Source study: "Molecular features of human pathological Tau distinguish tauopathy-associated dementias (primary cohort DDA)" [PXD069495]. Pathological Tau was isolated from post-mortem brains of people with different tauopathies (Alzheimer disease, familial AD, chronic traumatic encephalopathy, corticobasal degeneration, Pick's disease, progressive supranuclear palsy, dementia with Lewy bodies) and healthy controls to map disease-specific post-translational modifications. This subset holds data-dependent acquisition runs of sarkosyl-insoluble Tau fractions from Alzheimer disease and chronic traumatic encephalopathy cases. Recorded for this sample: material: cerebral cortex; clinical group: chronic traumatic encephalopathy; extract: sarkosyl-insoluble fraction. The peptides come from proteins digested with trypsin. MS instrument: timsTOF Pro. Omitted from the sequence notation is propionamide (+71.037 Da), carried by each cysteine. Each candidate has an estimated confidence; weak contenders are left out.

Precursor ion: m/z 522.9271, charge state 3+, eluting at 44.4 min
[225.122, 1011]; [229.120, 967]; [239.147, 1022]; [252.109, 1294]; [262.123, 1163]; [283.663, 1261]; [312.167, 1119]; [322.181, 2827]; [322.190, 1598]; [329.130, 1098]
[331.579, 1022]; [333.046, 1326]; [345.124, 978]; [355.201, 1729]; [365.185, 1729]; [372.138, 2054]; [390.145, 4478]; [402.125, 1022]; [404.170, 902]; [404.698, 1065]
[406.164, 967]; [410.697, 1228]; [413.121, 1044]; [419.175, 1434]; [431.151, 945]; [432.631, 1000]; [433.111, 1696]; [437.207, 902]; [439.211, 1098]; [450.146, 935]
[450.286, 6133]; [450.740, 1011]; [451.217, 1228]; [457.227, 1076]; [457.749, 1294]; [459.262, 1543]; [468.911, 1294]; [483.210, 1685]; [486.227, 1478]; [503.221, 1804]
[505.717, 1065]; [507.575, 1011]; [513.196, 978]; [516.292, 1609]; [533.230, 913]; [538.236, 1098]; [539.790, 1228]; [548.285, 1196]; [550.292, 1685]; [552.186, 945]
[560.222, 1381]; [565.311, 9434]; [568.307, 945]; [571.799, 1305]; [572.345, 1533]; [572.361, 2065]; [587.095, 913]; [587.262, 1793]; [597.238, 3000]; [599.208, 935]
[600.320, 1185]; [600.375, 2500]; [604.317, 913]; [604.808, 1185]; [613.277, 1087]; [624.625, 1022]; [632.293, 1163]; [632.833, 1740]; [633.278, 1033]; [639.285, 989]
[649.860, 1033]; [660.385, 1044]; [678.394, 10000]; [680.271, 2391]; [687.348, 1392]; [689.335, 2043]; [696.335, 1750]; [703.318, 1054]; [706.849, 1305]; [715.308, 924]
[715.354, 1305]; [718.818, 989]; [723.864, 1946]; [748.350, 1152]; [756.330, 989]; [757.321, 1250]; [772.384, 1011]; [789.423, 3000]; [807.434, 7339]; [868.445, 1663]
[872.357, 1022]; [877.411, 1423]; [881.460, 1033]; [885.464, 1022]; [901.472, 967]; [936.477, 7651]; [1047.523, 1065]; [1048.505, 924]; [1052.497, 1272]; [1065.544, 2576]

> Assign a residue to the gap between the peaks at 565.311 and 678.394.
Gap: 113.083 | Match: leucine or isoleucine (L/I) | Residue mass: 113.084

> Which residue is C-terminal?
That is lysine (K).

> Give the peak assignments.
- 450.286: y_3+ +FRK
- 565.311: y_4+ +D
- 678.394: y_5+ +L
- 807.434: y_6+ +E
- 936.477: y_7+ +E
- 632.833: y_10++ +SLQ
- 390.145: b_3+ +CQS
- 503.221: b_4+ +L
- 548.285: y_4-NH3+
- 660.385: y_5-H2O+
- 789.423: y_6-H2O+
- 1047.523: y_8-NH3+
- 372.138: b_3-H2O+
- 613.277: b_5-H2O+
- 872.357: b_7-NH3+

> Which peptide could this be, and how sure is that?
CQSLQEELDFRK [99%]

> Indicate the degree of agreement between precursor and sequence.
The error is +5.5 ppm, given a calculated m/z of 522.9242.

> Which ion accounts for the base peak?
m/z 678.394 corresponds to y_5+, i.e. the last 5 residues (LDFRK), charge 1+.